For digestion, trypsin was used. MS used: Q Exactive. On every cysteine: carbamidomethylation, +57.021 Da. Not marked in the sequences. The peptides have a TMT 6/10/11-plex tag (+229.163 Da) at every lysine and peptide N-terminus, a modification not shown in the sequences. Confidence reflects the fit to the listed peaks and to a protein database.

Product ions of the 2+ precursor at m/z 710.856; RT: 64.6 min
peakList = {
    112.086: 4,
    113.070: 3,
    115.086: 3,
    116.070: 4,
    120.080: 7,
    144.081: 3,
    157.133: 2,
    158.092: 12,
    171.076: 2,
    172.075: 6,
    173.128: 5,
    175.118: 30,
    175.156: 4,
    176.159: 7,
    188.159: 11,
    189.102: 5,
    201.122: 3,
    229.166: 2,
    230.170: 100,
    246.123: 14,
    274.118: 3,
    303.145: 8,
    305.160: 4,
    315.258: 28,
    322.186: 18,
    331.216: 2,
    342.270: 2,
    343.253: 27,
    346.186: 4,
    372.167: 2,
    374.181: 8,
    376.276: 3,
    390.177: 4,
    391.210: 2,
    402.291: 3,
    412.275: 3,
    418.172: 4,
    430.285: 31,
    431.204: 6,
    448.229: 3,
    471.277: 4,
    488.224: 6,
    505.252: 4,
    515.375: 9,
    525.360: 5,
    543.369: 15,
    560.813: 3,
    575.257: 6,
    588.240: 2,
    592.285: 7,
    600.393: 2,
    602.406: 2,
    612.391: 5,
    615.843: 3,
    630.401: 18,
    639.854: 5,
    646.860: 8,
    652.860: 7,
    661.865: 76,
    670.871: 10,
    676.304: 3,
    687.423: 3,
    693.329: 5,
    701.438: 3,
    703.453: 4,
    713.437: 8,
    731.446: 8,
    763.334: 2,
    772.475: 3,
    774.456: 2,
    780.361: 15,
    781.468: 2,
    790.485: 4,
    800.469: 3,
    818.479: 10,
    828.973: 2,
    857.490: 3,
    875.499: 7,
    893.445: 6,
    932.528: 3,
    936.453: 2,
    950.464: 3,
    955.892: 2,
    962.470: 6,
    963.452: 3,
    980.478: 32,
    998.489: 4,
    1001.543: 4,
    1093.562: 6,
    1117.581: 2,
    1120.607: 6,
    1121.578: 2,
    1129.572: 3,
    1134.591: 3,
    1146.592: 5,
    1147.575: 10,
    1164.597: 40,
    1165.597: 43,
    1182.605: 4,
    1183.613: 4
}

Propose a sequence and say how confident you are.
1. ISISTSGGS(ph)FR	99%

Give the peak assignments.
  175.118 y1
  322.186 y2
  343.253 b1
  430.285 b2
  543.369 b3
  630.401 b4
  731.446 b5
  818.479 b6
  875.499 b7
  932.528 b8
  158.092 y1-NH3
  305.160 y2-NH3
  391.210 y3-H3PO4
  448.229 y4-H3PO4
  505.252 y5-H3PO4
  592.285 y6-H3PO4
  693.329 y7-H3PO4
  780.361 y8-H3PO4
  893.445 y9-H3PO4
  980.478 y10-H3PO4
  412.275 b2-H2O
  525.360 b3-H2O
  612.391 b4-H2O
  713.437 b5-H2O
  800.469 b6-H2O
  857.490 b7-H2O
  1001.543 b9-H3PO4
  315.258 a1
  402.291 a2
  515.375 a3
  602.406 a4
  703.453 a5
  790.485 a6
  661.865 prec-H3PO4^2+
  173.128 int SI-CO
  201.122 int SI
  112.086 imm(R-NH3)
  120.080 imm(F)
  230.170 intact tag

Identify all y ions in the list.
y1 and y2.

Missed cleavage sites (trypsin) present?
Missed cleavages: none.

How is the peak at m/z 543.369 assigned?
mz=543.369; ion=b3; description=the first 3 residues (ISI), charge 1+